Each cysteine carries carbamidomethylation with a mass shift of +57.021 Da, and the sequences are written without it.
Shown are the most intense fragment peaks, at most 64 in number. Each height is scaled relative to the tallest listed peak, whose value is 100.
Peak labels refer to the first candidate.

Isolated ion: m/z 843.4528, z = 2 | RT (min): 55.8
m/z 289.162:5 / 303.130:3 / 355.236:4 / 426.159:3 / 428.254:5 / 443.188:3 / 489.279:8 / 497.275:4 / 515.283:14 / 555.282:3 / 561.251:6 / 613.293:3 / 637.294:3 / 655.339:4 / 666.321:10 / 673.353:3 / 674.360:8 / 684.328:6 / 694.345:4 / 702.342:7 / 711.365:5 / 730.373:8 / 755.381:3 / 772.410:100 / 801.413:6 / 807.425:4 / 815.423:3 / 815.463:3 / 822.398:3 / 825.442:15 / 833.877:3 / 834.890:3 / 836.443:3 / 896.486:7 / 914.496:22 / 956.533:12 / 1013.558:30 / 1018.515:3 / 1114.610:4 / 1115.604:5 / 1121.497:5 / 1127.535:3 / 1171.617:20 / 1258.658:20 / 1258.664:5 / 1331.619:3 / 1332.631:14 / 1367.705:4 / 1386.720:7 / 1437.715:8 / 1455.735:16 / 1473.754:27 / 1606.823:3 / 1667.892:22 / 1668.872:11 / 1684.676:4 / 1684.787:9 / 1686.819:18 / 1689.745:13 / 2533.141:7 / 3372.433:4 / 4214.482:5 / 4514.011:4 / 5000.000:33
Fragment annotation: 289.162 y2 +NR | 489.279 y4 +SI | 772.410 y6 +PW | 956.533 y8 +LA | 1013.558 y9 +G | 1114.610 y10 +T | 1171.617 y11 +G | 1258.658 y12 +S | 1386.720 y13 +Q | 1473.754 y14 +S | 428.254 b4 | 515.283 b5 +S | 673.353 b7 +GT | 730.373 b8 +G | 914.496 b10 +LA | 755.381 y6-NH3 | 1455.735 y14-H2O | 497.275 b5-H2O | 555.282 b6-NH3 | 655.339 b7-H2O | 825.442 b9-H2O | 896.486 b10-H2O | 303.130 int(SQS) | 1115.604 y10 isotope
Match: VISQSGTGLAPWSINR (98%)
Monoisotopic mass: 1684.8897 Da
Explained intensity: 56%
Backbone bonds with an ion: 10 of 15
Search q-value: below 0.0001
Residues the ladder does not order: V1-I2, L9-A10, P11-W12, S13-I14, N15-R16

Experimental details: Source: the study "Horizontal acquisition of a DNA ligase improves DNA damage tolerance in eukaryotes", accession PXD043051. Taxon: Adineta vaga. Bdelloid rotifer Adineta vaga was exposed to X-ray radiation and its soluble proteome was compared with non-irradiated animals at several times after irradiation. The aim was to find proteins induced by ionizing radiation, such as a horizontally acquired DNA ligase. Recorded for this sample: material: whole animal soluble protein extract. The proteins underwent trypsin digestion. These spectra were measured on timsTOF Pro.